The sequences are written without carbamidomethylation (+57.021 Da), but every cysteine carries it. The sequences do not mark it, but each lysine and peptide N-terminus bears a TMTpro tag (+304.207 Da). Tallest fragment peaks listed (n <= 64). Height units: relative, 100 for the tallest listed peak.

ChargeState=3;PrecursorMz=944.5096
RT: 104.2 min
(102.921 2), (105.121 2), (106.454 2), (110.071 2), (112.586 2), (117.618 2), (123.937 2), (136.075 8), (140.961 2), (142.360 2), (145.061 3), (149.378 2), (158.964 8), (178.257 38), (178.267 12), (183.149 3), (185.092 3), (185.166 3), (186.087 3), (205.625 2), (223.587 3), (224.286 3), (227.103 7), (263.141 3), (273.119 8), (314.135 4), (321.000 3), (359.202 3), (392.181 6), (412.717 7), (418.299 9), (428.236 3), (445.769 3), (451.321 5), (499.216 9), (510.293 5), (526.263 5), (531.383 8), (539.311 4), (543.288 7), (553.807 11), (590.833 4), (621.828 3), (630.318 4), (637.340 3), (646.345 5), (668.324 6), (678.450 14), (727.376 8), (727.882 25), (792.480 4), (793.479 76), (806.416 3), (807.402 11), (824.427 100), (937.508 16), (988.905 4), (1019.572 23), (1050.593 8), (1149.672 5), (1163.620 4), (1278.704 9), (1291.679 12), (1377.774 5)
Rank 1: LLFDPESGQYVEVLLPPSPSPSR [confident, 99%]
Modified residues: only the fixed ones; Precursor mass error: -0.3 ppm; Matched intensity: 68%; Cleavages seen: 17 of 22; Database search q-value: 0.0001; Protein match: Proline rich basic protein 1 (Prob1, A0A087WR45); Protein positions: 896-918; Organism: Mus musculus; Precursor neutral mass: 2830.507 Da
Assigned peaks: y8 = 824.427; b4 = 793.479; b6 = 1019.572; y9 = 937.508; b3 = 678.450; b9 = 1291.679; y8-NH3 = 807.402; int. PESGQ = 499.216; b1 = 418.299; y12 = 1278.704; b2 = 531.383; int. SGQ = 273.119; imm. Y = 136.075; y7 = 727.376; y10 = 1050.593; y5 = 543.288; int. PE = 227.103; y8++ = 412.717; int. YVE = 392.181; y11 = 1149.672; y5-NH3 = 526.263; y13 = 1377.774; b8 = 1163.620; int. PES = 314.135; y6 = 630.318; y3 = 359.202; y8-H2O = 806.416; y5-H2O++ = 263.141; int. GQ = 186.087; int. SG = 145.061; int. PS = 185.092

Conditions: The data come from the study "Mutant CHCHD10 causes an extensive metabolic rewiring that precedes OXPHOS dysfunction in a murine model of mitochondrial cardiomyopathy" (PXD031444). Source species: Mus musculus. Recorded for this sample: material: heart. Digestion protease: trypsin. Instrument: Orbitrap Fusion Lumos, HCD.